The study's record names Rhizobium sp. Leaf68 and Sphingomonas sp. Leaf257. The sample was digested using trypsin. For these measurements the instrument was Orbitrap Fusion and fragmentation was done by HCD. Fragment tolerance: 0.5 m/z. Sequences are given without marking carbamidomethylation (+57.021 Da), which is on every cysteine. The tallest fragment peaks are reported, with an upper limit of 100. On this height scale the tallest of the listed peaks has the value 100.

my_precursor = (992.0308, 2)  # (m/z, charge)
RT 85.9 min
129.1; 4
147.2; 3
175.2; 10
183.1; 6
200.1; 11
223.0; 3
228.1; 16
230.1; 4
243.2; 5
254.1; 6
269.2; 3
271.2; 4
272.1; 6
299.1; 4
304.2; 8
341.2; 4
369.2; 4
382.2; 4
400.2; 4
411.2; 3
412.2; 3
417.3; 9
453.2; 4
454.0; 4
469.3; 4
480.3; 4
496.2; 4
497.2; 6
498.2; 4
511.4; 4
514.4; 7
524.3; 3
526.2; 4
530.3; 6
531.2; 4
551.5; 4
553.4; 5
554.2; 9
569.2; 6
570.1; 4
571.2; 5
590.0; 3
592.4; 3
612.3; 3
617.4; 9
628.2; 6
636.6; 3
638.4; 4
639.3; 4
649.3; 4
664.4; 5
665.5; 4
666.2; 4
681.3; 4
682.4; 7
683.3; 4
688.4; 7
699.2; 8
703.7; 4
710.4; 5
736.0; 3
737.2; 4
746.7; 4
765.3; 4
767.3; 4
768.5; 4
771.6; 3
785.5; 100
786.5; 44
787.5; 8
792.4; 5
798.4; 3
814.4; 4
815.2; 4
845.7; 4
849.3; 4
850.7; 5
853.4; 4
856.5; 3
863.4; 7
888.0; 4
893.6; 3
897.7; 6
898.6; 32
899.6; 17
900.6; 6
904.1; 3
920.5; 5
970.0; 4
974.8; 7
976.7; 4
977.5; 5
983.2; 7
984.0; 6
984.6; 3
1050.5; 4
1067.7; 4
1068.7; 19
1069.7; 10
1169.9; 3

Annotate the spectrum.
y1+ +R (175.2), y2+ +E (304.2), y3+ +L (417.3), y4+ +L (530.3), y5+ +S (617.4), y6+ +A (688.4), y7+ +P (785.5), y8+ +I (898.6), y10+ +GI (1068.7), b3+ +LGT (272.1), b5+ +QN (514.4), b8+ +GQD (814.4), b3-H2O+ (254.1), b4-H2O+ (382.2), b5-NH3+ (497.2), b6-NH3+ (554.2), b7-NH3+ (682.4), b7-NH3+ isotope (683.3), y7+ isotope (786.5), y8+ isotope (899.6), y10+ isotope (1069.7)

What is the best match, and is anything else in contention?
LGTQNGQDTGIIPASLLER, 99%

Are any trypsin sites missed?
No missed sites.

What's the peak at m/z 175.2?
You are looking at y1+ at m/z 175.2, which corresponds to the last residue (R), charge 1+.